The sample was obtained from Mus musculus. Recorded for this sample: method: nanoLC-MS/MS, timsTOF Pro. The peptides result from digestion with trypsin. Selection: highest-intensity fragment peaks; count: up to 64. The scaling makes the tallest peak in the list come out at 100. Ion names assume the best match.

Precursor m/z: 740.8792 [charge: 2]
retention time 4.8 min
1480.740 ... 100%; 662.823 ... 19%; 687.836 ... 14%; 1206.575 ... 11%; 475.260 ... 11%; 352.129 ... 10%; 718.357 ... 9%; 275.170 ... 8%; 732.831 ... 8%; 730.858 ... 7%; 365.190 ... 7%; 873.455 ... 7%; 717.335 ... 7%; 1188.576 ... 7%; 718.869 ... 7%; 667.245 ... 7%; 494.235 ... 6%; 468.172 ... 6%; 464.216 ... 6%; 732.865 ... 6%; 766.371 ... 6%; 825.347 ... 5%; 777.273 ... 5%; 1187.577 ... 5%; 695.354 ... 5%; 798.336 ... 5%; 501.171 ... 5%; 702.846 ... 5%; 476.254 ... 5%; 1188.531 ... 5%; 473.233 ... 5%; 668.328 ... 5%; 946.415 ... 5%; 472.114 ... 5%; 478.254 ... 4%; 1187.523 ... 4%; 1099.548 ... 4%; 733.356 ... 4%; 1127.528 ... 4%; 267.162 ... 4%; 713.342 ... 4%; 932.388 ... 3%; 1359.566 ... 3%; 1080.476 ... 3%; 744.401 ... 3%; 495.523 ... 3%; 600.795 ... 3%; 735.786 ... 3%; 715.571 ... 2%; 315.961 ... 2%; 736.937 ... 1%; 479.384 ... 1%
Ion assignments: 275.170 -> y3 +GAK | 475.260 -> y5 +AE | 873.455 -> y9 | 1187.577 -> y12 +AEN | 662.823 -> y13²⁺ +H | 365.190 -> b3 +[+57.0215]-VHA | 494.235 -> b4 +E | 1206.575 -> b11 | 1099.548 -> y11-NH3 | 1188.576 -> b11-H2O | 1480.740 -> parent
ID: [+57.0215]-VHAENGELVAEGAK 90%
Molecular formula: C62H101N19O23 | Calculated mass: 1479.7318 Da | Mass error: +8.1 ppm | Matched intensity: 48% | Cleavages seen: 7 of 13 | Order not fixed by the main ion series: G6-V9, A10-E11, G12-K14